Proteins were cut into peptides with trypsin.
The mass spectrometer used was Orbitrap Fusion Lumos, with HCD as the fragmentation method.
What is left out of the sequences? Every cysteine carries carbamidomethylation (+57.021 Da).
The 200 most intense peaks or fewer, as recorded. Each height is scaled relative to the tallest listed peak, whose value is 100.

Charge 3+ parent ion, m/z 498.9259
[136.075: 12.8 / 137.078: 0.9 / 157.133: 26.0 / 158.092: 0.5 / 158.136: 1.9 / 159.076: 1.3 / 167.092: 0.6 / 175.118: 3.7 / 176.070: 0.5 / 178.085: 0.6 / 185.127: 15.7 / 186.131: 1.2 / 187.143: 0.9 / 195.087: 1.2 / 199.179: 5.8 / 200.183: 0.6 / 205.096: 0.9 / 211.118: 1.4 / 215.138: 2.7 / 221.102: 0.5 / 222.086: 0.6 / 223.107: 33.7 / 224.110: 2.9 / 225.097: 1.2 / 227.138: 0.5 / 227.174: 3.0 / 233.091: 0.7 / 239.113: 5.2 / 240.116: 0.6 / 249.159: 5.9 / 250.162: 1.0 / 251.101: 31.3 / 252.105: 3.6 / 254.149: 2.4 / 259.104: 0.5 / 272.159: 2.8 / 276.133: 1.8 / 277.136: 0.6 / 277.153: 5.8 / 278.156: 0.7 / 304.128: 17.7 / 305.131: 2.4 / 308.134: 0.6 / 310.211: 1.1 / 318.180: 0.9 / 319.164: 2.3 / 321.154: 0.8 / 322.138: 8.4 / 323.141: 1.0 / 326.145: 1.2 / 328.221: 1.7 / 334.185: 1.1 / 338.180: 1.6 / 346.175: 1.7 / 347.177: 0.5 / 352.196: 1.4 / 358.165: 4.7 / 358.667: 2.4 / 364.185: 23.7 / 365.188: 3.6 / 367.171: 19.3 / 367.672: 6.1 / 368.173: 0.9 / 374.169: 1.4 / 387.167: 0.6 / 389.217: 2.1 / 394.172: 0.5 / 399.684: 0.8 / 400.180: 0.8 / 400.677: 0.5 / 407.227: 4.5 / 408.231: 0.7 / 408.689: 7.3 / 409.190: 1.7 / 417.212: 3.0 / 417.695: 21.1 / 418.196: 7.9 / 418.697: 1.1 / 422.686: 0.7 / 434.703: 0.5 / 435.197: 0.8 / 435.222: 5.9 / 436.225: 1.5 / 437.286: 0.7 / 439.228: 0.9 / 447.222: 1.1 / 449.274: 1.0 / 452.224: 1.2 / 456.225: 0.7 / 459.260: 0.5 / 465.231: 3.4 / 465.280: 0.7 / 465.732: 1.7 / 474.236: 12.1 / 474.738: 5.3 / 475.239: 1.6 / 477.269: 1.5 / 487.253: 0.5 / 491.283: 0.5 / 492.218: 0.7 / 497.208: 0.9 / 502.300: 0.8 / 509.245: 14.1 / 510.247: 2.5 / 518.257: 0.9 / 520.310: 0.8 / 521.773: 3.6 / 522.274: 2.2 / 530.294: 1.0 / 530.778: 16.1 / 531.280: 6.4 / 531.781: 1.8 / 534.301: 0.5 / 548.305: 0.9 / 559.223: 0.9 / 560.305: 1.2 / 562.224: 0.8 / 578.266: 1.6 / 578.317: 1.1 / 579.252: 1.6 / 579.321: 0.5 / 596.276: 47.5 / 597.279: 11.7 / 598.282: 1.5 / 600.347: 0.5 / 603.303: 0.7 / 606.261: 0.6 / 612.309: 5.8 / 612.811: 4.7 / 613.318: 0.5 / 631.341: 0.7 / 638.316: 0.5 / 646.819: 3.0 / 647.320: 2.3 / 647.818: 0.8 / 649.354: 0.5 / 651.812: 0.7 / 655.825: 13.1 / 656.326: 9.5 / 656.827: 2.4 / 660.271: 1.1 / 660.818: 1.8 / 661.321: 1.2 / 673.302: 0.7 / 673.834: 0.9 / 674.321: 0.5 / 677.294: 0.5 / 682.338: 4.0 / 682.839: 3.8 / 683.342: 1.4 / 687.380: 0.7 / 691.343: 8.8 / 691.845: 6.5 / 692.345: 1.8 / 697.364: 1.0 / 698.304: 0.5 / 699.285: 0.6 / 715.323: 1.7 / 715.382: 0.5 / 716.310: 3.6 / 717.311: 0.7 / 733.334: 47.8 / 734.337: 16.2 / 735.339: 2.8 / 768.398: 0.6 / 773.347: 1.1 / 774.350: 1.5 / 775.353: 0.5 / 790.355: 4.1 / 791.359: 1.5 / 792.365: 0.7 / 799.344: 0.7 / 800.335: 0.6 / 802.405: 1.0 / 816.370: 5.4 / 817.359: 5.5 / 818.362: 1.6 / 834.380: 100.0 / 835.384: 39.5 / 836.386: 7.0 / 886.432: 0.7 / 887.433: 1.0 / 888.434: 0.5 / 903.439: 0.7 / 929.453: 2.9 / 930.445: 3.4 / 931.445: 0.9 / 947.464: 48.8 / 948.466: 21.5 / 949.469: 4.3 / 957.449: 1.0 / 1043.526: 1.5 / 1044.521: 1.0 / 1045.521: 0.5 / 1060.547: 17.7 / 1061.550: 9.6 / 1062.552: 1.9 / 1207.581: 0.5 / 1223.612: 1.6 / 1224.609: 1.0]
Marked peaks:
175.118: y1 +R
338.180: y2 +Y
452.224: y3 +N
509.245: y4 +G
596.276: y5 +S
733.334: y6 +H
367.171: y6(2+)
834.380: y7 +T
417.695: y7(2+)
947.464: y8 +I
474.236: y8(2+)
1060.547: y9 +L
530.778: y9(2+)
1223.612: y10 +Y
612.309: y10(2+)
655.825: y11(2+) +S
691.343: y12(2+) +A
185.127: b2 +LA
272.159: b3 +S
435.222: b4 +Y
548.305: b5 +L
158.092: y1-NH3
321.154: y2-NH3
435.197: y3-NH3
492.218: y4-NH3
578.266: y5-H2O
579.252: y5-NH3
715.323: y6-H2O
716.310: y6-NH3
358.165: y6-H2O(2+)
816.370: y7-H2O
817.359: y7-NH3
408.689: y7-H2O(2+)
929.453: y8-H2O
930.445: y8-NH3
465.231: y8-H2O(2+)
1043.526: y9-NH3
521.773: y9-H2O(2+)
603.303: y10-H2O(2+)
646.819: y11-H2O(2+)
682.338: y12-H2O(2+)
254.149: b3-H2O
417.212: b4-H2O
530.294: b5-H2O
157.133: a2
407.227: a4
520.310: a5
159.076: int(AS)
187.143: int(IT-CO)
199.179: int(LI-CO)
211.118: int(TH-CO)
215.138: int(IT)
221.102: int(TH-H2O)
223.107: int(SY-CO)
225.097: int(HS)
227.174: int(LI)
233.091: int(SY-H2O)
239.113: int(TH)
249.159: int(YL-CO)
251.101: int(SY)
259.104: int(SGN)
277.153: int(YL)
304.128: int(ASY-H2O)
308.134: int(THS-H2O)
310.211: int(LIT-H2O)
322.138: int(ASY)
326.145: int(THS)
328.221: int(LIT)
334.185: int(ITH-H2O)
346.175: int(SYL-H2O)
352.196: int(ITH)
364.185: int(SYL)
439.228: int(ITHS)
465.280: int(LITH)
477.269: int(SYLI)
491.283: int(YLIT)
136.075: imm(Y)
137.078: imm(Y) M+1
158.136: a2 M+1
186.131: b2 M+1
200.183: int(LI-CO) M+1
224.110: int(SY-CO) M+1
240.116: int(TH) M+1
250.162: int(YL-CO) M+1
252.105: int(SY) M+1
278.156: int(YL) M+1
305.131: int(ASY-H2O) M+1
323.141: int(ASY) M+1
347.177: int(SYL-H2O) M+1
358.667: y6-H2O(2+) M+1
365.188: int(SYL) M+1
367.672: y6(2+) M+1
368.173: y6(2+) M+2
408.231: a4 M+1
409.190: y7-H2O(2+) M+1
418.196: y7(2+) M+1
418.697: y7(2+) M+2
436.225: b4 M+1
465.732: y8-H2O(2+) M+1
474.738: y8(2+) M+1
475.239: y8(2+) M+2
510.247: y4 M+1
522.274: y9-H2O(2+) M+1
531.280: y9(2+) M+1
531.781: y9(2+) M+2
597.279: y5 M+1
598.282: y5 M+2
612.811: y10(2+) M+1
613.318: y10(2+) M+2
647.320: y11-H2O(2+) M+1
647.818: y11-H2O(2+) M+2
656.326: y11(2+) M+1
656.827: y11(2+) M+2
682.839: y12-H2O(2+) M+1
683.342: y12-H2O(2+) M+2
691.845: y12(2+) M+1
692.345: y12(2+) M+2
717.311: y6-NH3 M+1
734.337: y6 M+1
735.339: y6 M+2
818.362: y7-NH3 M+1
835.384: y7 M+1
836.386: y7 M+2
931.445: y8-NH3 M+1
948.466: y8 M+1
949.469: y8 M+2
1044.521: y9-NH3 M+1
1045.521: y9-NH3 M+2
1061.550: y9 M+1
1062.552: y9 M+2
1224.609: y10 M+1
Best match: LASYLITHSGNYR, probability 99%
Formula: C67H103N19O20
Matched intensity: 94%
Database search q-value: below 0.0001